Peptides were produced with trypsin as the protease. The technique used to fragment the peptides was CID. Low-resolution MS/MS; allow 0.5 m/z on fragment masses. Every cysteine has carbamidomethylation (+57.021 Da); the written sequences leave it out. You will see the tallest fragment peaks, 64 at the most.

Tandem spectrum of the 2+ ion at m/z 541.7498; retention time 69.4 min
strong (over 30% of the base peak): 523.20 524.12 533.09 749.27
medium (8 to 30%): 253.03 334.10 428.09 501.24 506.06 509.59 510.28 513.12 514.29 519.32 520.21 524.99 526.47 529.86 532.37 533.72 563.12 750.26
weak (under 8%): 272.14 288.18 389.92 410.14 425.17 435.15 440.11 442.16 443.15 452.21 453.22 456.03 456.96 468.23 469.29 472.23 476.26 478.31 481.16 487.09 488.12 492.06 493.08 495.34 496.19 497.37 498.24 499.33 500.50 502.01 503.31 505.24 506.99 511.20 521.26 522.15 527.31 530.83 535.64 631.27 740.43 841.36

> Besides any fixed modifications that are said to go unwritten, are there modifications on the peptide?
Reportable modification: yes; oxidation on M2 and oxidation on M5.

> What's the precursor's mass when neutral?
1081.485 Da, from (m/z − 1.00728) × 2.

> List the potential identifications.
WM[+15.9949]WQM[+15.9949]LR
Assignment confidence: good, 95%
Alternatives: n/a

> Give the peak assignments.
y2+ (288.18) | y3+ (435.15) | y4+ (563.12) | y5+ (749.27) | b2+ (334.10) | b4-NH3+ (631.27) | a3+ (492.06) | p-H2O++ (533.09) | y5+ iso1 (750.26)